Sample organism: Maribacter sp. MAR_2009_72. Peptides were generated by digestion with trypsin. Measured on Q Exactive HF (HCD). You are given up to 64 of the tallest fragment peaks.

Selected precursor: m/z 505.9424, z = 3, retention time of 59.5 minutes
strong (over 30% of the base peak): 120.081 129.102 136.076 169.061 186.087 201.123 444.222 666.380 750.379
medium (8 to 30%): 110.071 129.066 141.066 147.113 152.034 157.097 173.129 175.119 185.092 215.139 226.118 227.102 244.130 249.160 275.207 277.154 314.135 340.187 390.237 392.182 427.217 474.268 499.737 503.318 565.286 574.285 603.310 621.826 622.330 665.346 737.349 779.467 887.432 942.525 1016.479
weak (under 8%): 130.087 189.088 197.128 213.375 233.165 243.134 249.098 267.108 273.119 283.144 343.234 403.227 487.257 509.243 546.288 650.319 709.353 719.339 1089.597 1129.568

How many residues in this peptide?
Its length is 12 residues.

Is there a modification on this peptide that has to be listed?
The answer is no.

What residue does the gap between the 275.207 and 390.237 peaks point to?
Subtraction gives 115.030, which matches the residue mass of aspartate (D) (115.027).

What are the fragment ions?
147.113: y1
275.207: y2
390.237: y3
503.318: y4
666.380: y5
779.467: y6
942.525: y7
1089.597: y8
185.092: b2
314.135: b3
427.217: b4
574.285: b5
737.349: b6
129.102: y1-18
130.087: y1-17
719.339: b6-18
157.097: a2
546.288: a5
709.353: a6
340.187: PEI internal
392.182: YLD internal
487.257: PEIF internal
650.319: PEIFY internal
120.081: F immonium
136.076: Y immonium

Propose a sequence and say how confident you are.
SPEIFYLYLDKK
Estimated confidence: 99%